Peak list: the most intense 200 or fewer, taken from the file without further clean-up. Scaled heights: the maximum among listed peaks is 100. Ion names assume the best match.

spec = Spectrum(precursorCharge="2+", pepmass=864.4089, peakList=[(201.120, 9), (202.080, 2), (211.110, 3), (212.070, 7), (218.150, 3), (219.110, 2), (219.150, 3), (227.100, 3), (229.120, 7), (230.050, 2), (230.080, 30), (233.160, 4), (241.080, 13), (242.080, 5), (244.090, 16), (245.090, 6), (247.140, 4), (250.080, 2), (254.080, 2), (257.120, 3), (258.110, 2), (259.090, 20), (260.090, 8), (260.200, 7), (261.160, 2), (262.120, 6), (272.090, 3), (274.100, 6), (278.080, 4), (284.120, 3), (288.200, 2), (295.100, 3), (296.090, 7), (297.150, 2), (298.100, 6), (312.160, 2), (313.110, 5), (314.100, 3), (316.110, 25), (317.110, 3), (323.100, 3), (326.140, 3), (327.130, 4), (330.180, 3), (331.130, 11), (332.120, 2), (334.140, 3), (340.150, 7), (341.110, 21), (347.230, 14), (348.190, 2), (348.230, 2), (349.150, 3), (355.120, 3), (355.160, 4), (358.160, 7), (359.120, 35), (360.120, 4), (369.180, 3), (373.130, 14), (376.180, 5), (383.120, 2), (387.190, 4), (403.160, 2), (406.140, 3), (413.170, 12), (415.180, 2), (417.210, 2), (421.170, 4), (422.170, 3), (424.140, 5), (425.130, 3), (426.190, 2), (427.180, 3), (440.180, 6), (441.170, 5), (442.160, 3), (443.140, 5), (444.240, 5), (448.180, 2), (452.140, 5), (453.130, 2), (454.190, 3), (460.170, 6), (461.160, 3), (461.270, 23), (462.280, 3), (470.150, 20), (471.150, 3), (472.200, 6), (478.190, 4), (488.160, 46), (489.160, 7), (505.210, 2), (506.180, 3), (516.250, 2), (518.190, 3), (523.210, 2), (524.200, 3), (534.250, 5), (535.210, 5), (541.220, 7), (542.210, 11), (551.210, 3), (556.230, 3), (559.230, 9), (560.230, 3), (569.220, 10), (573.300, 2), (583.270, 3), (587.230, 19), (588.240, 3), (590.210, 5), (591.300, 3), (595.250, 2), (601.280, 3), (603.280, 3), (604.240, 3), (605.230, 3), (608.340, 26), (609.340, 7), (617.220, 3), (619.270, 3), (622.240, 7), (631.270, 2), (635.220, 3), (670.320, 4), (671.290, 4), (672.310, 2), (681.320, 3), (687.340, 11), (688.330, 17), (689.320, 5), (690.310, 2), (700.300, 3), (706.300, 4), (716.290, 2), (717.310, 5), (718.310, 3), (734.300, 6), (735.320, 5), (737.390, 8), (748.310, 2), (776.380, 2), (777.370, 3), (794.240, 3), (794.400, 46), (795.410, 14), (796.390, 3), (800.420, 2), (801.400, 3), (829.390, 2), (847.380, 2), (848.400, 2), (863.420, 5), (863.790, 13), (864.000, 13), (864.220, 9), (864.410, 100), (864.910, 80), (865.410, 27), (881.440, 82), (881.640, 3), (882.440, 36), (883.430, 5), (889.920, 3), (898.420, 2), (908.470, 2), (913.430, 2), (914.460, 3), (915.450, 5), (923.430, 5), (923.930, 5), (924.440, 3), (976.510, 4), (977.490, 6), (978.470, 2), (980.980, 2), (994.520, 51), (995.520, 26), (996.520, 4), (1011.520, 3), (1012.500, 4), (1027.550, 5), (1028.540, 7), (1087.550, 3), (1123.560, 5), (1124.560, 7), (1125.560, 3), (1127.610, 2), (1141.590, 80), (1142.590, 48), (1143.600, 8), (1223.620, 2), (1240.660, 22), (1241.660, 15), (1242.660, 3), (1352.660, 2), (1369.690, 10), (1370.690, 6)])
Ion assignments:
202.080 a3
211.110 EV-H2O internal
212.070 b3-H2O
229.120 EV internal
230.080 b3
260.200 y2
261.160 FL internal
262.120 FN internal
330.180 FLS-H2O internal
334.140 GEF internal
340.150 EEV-H2O internal
341.110 b4-H2O
347.230 y3
348.190 FLS internal
348.230 y3 iso1
349.150 FNS internal
358.160 EEV internal
359.120 b4
360.120 b4 iso1
387.190 LSGE internal
415.180 GEEV internal
421.170 SGEF internal
444.240 y4-NH3
448.180 GEFN internal
460.170 a5
461.270 y4
470.150 b5-H2O
471.150 b5-H2O iso1
478.190 EFNS internal
488.160 b5
489.160 b5 iso1
569.220 b6-H2O
587.230 b6
608.340 y5
609.340 y5 iso1
706.300 a7
716.290 b7-H2O
734.300 b7
737.390 y6
776.380 y7-H2O
777.370 y7-NH3
794.400 y7
795.410 y7 iso1
847.380 b8
864.410 parent++
864.910 parent++ iso1
865.410 parent++ iso2
881.440 y8
882.440 y8 iso1
976.510 y9-H2O
977.490 y9-NH3
994.520 y9
995.520 y9 iso1
996.520 y9 iso2
1123.560 y10-H2O
1124.560 y10-NH3
1125.560 y10-NH3 iso1
1141.590 y10
1142.590 y10 iso1
1143.600 y10 iso2
1223.620 y11-NH3
1240.660 y11
1241.660 y11 iso1
1242.660 y11 iso2
1352.660 y12-NH3
1369.690 y12
1370.690 y12 iso1
First choice: DGGEEVFLSGEFNSLK
ID confidence: 99%
Calculated mass: 1726.8050 Da
Precursor error: -1.0 ppm
Share of listed intensity explained: 64%
Backbone bonds with an ion: 12 of 15
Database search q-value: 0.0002
Species: Rattus norvegicus
Peptide ends: one end was not made by the enzyme

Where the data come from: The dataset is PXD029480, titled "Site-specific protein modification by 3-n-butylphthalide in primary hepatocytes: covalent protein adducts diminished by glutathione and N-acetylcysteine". Sample organism: Rattus norvegicus. Cleavage enzyme: trypsin. Acquisition instrument: Q Exactive HF-X.